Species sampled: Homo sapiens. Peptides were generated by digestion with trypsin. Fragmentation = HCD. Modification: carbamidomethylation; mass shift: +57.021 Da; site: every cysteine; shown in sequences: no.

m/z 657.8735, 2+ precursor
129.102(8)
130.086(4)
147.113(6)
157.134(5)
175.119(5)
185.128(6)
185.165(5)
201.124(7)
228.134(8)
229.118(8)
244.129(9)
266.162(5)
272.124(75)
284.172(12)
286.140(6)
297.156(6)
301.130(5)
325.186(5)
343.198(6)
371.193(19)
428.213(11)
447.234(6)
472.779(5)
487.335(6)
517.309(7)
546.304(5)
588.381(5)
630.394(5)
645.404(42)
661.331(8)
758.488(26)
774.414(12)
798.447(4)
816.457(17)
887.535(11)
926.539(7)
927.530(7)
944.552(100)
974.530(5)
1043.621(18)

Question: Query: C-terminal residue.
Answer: K = lysine.

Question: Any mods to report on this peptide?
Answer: Yes. What should be reported: carbamylation on the N-terminus.

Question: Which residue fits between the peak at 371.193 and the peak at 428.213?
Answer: Spacing 57.020 -> glycine (G), residue mass 57.021.

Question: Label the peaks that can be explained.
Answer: y1 (147.113), y4 (487.335), y5 (588.381), y6 (645.404), y7 (758.488), y8 (887.535), y9 (944.552), y9^2+ (472.779), y10 (1043.621), b2 (272.124), b3 (371.193), b4 (428.213), y1-18 (129.102), y1-17 (130.086), y9-18 (926.539), y9-17 (927.530), a2 (244.129), a3 (343.198), AL-28 internal (157.134), AL internal (185.128), VGE internal (286.140)

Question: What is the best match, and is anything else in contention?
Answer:
* (carb)-DLVGELGTALRK (very strong)

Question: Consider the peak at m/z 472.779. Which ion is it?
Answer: Ion y9^2+ is the peak at m/z 472.779: the last 9 residues (GELGTALRK), charge 2+.

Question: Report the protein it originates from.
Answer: Tissue alpha-L-fucosidase (FUCA1, P04066), residues 163 to 174.